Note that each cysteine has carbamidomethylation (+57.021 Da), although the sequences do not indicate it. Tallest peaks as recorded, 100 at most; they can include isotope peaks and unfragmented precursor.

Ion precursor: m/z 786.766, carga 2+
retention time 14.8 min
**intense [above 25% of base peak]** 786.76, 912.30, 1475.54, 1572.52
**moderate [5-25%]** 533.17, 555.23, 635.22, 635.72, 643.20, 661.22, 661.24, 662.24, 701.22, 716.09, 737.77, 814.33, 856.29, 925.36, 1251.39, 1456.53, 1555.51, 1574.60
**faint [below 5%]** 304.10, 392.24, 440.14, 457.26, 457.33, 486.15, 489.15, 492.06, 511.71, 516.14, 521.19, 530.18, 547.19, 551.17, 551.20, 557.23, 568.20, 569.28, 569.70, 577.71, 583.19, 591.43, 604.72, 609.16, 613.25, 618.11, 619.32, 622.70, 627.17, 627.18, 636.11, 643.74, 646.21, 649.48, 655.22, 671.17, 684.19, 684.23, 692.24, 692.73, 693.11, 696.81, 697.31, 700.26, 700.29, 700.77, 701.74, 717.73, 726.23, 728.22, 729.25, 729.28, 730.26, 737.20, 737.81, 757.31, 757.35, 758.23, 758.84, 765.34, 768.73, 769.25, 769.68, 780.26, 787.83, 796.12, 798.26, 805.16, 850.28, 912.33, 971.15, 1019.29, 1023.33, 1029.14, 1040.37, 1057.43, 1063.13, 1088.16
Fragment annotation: 555.23 (y5); 798.26 (y6 +Y(ph)); 912.30 (y8 +GG); 1040.37 (y9 +Q); 577.71 (y10 2+ +N); 635.22 (y11 2+ +D); 729.25 (y13 2+ +GM); 304.10 (b3 +DGM); 533.17 (b5 +DN); 661.22 (b6 +Q); 457.26 (y5-H3PO4); 700.29 (y6-H3PO4); 780.26 (y6-H2O); 757.31 (y7-H3PO4); 814.33 (y8-H3PO4); 1023.33 (y9-NH3); 692.24 (y12-NH3 2+); 516.14 (b5-NH3); 701.22 (b7-NH3); 758.23 (b8-NH3); 737.77 (prec-H3PO4 2+); 786.76 (prec 2+); 1572.52 (prec); 635.72 (y11 2+ iso1)
Suggested sequence: DGMDNQGGY(ph)GS(ph)VGR
Estimated probability: 99%
Modifications: phosphorylation on Y9 and phosphorylation on S11; Chemical formula: C55H87N19O29P2S; Calculated mass: 1571.5113 Da; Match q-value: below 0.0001; Protein: Heterogeneous nuclear ribonucleoprotein H3 (HNRNPH3, P31942); Protein positions: 288-301; Taxon: Homo sapiens; Precursor neutral mass: 1571.517 Da; Order not fixed by the main ion series: G2-M3, G10-R14

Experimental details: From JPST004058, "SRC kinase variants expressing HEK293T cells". Source organism: Homo sapiens. Experimental condition: strain: HEK293T; material: cell lysate; extract: TiO2 phosphopeptide enrichment. Cleavage enzyme: trypsin.